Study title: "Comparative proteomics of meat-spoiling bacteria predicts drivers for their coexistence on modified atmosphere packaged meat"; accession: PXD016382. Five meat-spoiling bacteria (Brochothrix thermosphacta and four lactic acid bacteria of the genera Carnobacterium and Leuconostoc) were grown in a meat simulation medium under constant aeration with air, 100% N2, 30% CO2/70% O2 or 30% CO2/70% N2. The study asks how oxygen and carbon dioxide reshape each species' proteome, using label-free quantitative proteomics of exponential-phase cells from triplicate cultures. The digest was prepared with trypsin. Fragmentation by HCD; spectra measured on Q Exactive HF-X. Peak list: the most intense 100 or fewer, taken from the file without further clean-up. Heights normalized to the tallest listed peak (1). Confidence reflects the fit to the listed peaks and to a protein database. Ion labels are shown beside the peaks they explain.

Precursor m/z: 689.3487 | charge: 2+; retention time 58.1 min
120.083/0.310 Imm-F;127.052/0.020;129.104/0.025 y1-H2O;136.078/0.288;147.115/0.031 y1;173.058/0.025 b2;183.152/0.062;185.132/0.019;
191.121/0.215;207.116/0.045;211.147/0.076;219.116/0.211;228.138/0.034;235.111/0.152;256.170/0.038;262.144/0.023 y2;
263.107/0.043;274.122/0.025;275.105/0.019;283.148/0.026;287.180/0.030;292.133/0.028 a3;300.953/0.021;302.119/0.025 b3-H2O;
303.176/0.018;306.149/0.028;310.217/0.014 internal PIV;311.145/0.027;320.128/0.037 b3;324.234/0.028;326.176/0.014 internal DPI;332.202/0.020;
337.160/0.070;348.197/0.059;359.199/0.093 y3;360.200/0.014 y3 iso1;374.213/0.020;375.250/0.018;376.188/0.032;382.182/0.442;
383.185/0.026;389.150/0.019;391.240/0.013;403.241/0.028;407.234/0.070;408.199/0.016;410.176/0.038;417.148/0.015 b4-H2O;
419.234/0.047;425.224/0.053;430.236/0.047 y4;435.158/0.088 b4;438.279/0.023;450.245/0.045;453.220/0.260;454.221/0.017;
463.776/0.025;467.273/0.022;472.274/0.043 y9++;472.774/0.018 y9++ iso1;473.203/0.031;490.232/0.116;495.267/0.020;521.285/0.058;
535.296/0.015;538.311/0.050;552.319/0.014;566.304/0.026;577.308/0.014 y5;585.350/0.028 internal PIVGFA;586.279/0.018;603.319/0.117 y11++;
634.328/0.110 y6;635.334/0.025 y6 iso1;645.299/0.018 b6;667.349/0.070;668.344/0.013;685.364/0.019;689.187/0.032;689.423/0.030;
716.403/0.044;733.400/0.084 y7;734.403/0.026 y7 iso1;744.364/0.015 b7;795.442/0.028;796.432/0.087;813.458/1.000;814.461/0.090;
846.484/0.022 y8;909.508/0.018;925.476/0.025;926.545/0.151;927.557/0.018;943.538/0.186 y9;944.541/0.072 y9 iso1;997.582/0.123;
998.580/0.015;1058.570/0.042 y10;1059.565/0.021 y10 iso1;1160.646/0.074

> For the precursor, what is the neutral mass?
Neutral mass = 2 × (m/z − 1.00728) = 1376.683 Da.

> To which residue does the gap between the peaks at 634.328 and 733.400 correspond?
The difference is 99.072, which corresponds to valine (V), residue mass 99.068.

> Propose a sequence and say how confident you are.
DGFDPIVGFAPDK
Match probability: 99%
Likely also present: AFYALPLLNNDK [z=2] - 219.116 (b2), 376.188 (y3), 382.182 (b3), 453.220 (b4), 490.232 (y4), 566.304 (b5), 716.403 (y6), 813.458 (y7), 926.545 (y8), 997.582 (y9), 1160.646 (y10)